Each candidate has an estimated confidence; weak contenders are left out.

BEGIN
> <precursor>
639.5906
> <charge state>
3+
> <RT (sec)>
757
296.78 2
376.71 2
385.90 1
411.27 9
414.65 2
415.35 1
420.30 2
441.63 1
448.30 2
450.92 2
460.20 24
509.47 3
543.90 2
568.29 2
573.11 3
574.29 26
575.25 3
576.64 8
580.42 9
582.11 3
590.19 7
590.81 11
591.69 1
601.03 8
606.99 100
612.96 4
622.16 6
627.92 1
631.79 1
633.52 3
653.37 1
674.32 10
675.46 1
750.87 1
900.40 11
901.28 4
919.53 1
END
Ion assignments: 448.30 is y4; 674.32 is y6 +PE; 900.40 is y8 +PE; 296.78 is b3-98^2+; 376.71 is b4-98^2+; 460.20 is b5-98^2+; 573.11 is b7-98^2+; 606.99 is p-98^3+; 675.46 is y6 iso1; 901.28 is y8 iso1
Plausible peptides:
1. (tmt)-RHS(ph)C(cam)S(ph)PEPEEGSR | high, 99%
Mods: a TMT 6/10/11-plex tag on the N-terminus, phosphorylation on S3, carbamidomethylation on C4 and phosphorylation on S5; Calculated monoisotopic mass: 1915.7488 Da; Cleavages seen: 3 of 12; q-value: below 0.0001; Source protein: Cullin-9 (Cul9, Q80TT8); Protein positions: 590-602

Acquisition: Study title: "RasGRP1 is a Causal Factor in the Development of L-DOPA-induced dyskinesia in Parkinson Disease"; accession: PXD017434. The sample was taken from Mus musculus. The sample: material: striatum; treatment: L-DOPA; extract: phosphopeptide enrichment (Fe-NTA). Digestion enzyme: trypsin. Data were collected with CID fragmentation on Orbitrap Fusion. MS2 resolution: low (0.5 m/z tolerance).